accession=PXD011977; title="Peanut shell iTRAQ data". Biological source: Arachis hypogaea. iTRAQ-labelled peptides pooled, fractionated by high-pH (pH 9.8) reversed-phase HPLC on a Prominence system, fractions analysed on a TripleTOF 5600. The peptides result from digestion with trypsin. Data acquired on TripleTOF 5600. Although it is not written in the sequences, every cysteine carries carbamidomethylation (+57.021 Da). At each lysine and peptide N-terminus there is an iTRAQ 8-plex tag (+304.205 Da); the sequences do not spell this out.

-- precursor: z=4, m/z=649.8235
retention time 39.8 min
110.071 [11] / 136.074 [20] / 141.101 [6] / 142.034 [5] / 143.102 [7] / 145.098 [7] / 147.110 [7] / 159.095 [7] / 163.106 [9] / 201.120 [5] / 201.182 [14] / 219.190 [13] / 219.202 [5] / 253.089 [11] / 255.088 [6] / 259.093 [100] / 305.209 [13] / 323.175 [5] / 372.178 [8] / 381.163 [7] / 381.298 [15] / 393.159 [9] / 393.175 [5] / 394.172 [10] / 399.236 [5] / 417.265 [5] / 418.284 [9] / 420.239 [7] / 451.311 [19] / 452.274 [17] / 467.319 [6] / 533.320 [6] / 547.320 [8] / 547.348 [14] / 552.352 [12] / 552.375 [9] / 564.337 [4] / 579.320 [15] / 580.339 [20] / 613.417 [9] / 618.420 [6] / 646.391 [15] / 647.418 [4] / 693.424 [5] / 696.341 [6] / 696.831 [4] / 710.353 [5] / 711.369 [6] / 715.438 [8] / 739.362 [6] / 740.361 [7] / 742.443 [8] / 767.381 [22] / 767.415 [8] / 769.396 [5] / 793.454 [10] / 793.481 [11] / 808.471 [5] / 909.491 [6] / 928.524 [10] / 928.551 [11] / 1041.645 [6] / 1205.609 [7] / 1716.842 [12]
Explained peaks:
imm H: 110.071
imm Y: 136.074
intact tag: 305.209
y3-NH3: 399.236
b1: 452.274
a2: 552.352
y4: 579.320
b2: 580.339
b3: 693.424
b9++: 696.341
y5: 710.353
y6: 767.381
b5: 909.491
y10: 1205.609
b12: 1716.842
Possible identities:
1. FQIDTETHDPLDIGMYQIR | secure
Mods: only the fixed ones
Molecular formula: C108[13C]7H178N29[15N]O36S
Calculated monoisotopic mass: 2595.2946 Da
Mass error: -11.4 ppm
Matched intensity: 27%
Source protein: Exosome complex exonuclease RRP44 homolog A (Ahy_B10g100357, A0A444WWE1)
Species: Arachis hypogaea